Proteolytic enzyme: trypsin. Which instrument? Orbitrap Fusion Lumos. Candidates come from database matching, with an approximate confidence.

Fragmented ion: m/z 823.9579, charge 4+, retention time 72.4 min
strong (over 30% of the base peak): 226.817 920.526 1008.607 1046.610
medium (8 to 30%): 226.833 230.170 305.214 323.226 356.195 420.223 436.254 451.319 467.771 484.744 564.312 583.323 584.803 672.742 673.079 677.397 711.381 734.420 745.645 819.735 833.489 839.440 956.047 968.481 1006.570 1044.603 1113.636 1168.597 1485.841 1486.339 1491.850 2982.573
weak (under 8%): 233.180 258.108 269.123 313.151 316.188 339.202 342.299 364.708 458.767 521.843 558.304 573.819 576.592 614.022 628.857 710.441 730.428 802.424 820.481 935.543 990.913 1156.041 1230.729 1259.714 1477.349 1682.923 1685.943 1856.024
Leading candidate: (+304.21)-MFQQEVTITAPNGLHTRPAAQFVK(+304.21)
Estimated probability: 90%
Next best: n/a
Modified residues: a TMTpro tag on the N-terminus and a TMTpro tag on K24; Chemical formula: C136[13C]14H240N36[15N]4O40S; Calculated monoisotopic mass: 3291.8047 Da; Precursor error: -0.7 ppm; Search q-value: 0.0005; Measured neutral mass: 3291.802 Da; Order taken from the database: P11-V23
Marked peaks: y1 = 451.319, y14²⁺ = 920.526, y14³⁺ = 614.022, y15²⁺ = 956.047, y16²⁺ = 1006.570, y18²⁺ = 1113.636, b1 = 436.254, b2 = 583.323, b3 = 711.381, b4 = 839.440, b5 = 968.481, b7 = 1168.597, PNG internal = 269.123, TIT internal = 316.188, intact tag = 305.214